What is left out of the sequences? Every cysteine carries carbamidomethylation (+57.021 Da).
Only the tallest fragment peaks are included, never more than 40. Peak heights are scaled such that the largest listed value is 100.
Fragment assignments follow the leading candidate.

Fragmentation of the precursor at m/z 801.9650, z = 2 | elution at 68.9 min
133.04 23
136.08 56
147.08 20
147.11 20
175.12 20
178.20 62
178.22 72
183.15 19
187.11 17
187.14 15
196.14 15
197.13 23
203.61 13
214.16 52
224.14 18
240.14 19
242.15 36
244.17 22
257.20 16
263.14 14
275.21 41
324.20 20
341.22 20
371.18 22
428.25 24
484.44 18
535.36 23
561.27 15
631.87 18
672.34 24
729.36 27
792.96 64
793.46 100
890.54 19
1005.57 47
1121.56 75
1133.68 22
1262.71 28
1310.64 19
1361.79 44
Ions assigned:
147.11 → y1 +K
275.21 → y2 +K
535.36 → y4 +FL
890.54 → y7 +LQN
1005.57 → y8 +D
1133.68 → y9 +K
1262.71 → y10 +E
631.87 → y10++
1361.79 → y11 +V
242.15 → b2 +QL
341.22 → b3 +V
257.20 → y2-H2O
224.14 → b2-H2O
324.20 → b3-NH3
214.16 → a2
792.96 → prec-H2O++
793.46 → prec-NH3++
Sequences that fit:
1. QLVEKDLQNFLKK (prob. 0.99)
PTMs: none
Precursor mass error: +0.8 ppm
From protein: Protein S100 (S100A9, F7F8G8)
Taxon: Macaca mulatta
Precursor neutral mass: 1601.915 Da

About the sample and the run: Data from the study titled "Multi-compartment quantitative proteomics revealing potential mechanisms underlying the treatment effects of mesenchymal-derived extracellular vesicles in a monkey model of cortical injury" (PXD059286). Origin (species): Macaca mulatta. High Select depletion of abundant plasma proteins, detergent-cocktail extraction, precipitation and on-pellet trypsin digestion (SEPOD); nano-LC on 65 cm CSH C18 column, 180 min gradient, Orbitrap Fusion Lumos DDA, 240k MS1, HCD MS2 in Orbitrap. Recorded for this sample: material: depleted plasma; health: cortical injury of primary motor cortex; time: 14 days after injury (before second infusion). Proteolysis: trypsin. Recorded with HCD fragmentation (instrument: Orbitrap Fusion Lumos).